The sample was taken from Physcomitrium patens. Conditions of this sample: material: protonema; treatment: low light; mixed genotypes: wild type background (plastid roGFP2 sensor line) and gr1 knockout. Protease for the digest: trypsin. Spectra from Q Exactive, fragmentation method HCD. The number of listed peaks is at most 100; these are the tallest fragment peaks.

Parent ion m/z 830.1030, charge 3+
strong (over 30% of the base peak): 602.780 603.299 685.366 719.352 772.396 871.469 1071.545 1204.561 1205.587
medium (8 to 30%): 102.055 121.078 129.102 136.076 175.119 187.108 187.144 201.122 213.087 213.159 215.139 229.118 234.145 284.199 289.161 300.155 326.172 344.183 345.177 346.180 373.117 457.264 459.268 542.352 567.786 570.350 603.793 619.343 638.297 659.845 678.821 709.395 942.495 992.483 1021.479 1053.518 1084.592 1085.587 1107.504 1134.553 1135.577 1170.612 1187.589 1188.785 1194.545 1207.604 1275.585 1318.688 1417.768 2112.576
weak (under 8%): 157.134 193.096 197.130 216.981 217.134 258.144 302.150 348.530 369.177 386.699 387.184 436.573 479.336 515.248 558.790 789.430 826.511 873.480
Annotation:
175.119: y1 +R
289.161: y2 +N
346.180: y3 +G
459.268: y4 +L
685.366: y6 +PE
772.396: y7 +S
386.699: y7++
871.469: y8 +V
942.495: y9 +A
1071.545: y10 +E
1170.612: y11 +V
619.343: b5
1021.479: b9
1134.553: b10 +I
567.786: b10++
1205.587: b11 +A
603.299: b11++
1318.688: b12 +I
659.845: b12++
1417.768: b13 +V
709.395: b13++
1053.518: y10-H2O
326.172: b3-NH3
558.790: b10-H2O++
1187.589: b11-H2O
187.108: internal VS
187.144: internal TI-CO
197.130: internal TI-H2O
201.122: internal DL-CO
213.159: internal IV
215.139: internal TI
229.118: internal DL
258.144: internal AVS
300.155: internal VEA
387.184: internal N[Deamidated]GTI
102.055: imm E
136.076: imm Y
First choice: KVDLYEN[Deamidated]GTIAIVEAVSPELGNR - strong, 85%
Chemical formula: C109H178N28O38
Calculated monoisotopic mass: 2487.2857 Da
Matched intensity: 61%
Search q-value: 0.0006
Neutral mass: 2487.287 Da